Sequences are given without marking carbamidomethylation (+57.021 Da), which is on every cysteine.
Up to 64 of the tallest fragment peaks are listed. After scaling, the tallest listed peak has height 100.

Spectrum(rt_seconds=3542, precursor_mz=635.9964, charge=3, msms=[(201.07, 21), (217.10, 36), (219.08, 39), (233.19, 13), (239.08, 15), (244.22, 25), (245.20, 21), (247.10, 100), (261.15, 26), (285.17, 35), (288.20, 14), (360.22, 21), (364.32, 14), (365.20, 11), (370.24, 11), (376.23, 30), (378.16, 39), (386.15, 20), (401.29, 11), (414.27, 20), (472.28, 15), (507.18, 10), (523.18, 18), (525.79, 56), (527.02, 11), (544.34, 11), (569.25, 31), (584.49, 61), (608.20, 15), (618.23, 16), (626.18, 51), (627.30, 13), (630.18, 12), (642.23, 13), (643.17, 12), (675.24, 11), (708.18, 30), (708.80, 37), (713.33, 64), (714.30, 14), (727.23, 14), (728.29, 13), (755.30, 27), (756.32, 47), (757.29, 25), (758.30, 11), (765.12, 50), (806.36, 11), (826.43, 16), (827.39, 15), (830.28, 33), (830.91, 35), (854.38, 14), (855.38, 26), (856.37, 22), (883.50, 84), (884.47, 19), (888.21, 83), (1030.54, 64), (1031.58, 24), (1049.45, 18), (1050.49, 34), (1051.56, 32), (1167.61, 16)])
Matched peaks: y2 = 288.20, y3 = 401.29, y3^2 = 201.07, y4 = 472.28, y5 = 569.25, y5^2 = 285.17, y6 = 626.18, y7 = 713.33, y8 = 826.43, y9 = 883.50, y10 = 1030.54, y11 = 1167.61, y11^2 = 584.49, y14^2 = 765.12, y15^2 = 830.91, y16^2 = 888.21, b2 = 247.10, b3 = 378.16, a2 = 219.08, y13^2 or b13-18^2 = 708.80, precursor-18^3 = 630.18, y6 13C = 627.30, y7 13C = 714.30, y9 13C = 884.47, y10 13C = 1031.58
Sequence: MDMLFTHFGLSGPAILR
P(correct): 0.99
Could also be: n/a
Mods: none; Chemical formula: C87H136N22O22S2; Calculated monoisotopic mass: 1904.9641 Da; Error: +1.7 ppm; Intensity explained: 54%; Bonds covered: 13 of 16; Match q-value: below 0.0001; Organism: Bacillus subtilis; Stretches of unproven order: L4-T6, L16-R17

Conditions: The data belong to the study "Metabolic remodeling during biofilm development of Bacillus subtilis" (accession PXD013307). The sample is from Bacillus subtilis subsp. subtilis NCIB 3610 = ATCC 6051 = DSM 10. Recorded for this sample: strain: NCIB 3610; material: pellicle biofilm cells; time: 28 h. The proteins were cleaved with trypsin. The spectra were recorded with HCD fragmentation. MS2 resolution: low (0.5 m/z tolerance).